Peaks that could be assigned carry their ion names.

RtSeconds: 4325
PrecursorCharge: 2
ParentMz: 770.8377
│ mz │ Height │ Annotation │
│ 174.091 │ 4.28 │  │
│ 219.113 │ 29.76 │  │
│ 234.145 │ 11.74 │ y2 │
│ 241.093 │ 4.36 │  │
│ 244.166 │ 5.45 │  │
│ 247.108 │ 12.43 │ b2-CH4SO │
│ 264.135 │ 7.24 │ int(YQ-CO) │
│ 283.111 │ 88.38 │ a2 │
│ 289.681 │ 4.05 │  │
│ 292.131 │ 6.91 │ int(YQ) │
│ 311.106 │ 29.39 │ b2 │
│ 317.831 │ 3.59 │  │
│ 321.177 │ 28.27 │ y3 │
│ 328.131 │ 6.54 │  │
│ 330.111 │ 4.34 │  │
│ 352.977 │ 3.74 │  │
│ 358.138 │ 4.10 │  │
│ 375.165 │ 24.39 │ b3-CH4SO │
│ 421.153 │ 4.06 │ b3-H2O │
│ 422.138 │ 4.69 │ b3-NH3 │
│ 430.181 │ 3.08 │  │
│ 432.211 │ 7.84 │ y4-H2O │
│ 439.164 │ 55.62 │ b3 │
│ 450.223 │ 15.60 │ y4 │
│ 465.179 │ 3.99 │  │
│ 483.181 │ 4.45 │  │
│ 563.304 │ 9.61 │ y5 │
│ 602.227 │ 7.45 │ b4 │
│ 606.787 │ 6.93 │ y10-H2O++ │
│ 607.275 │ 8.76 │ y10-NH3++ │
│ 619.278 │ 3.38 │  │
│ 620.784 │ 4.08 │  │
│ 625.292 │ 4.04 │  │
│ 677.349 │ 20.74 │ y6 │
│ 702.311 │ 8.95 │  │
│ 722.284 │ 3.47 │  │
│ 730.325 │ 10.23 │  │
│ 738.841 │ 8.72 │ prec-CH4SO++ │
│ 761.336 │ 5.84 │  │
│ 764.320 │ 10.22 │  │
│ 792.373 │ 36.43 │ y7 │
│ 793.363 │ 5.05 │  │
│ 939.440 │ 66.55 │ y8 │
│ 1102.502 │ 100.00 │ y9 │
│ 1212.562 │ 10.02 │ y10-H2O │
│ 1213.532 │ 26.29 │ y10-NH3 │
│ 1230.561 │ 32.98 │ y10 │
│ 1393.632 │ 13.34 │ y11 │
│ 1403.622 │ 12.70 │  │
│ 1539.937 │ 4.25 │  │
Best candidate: M[+15.9949]YQYFDNLESSK (confident, 99%)
Calculated monoisotopic mass: 1539.6552 Da | Intensity explained: 81% | Bond coverage: 10 of 11 | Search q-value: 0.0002 | Organism: Ramazzottius varieornatus | Neutral mass: 1539.661 Da

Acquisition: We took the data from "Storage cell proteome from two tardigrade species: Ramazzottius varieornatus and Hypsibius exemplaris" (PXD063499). The study's record names Ramazzottius varieornatus and Hypsibius exemplaris. Recorded for this sample: material: storage cells; treatment: starved 48 h. For digestion, trypsin was used. Mass spectrometer: Orbitrap Exploris 480. Fragmentation method: HCD.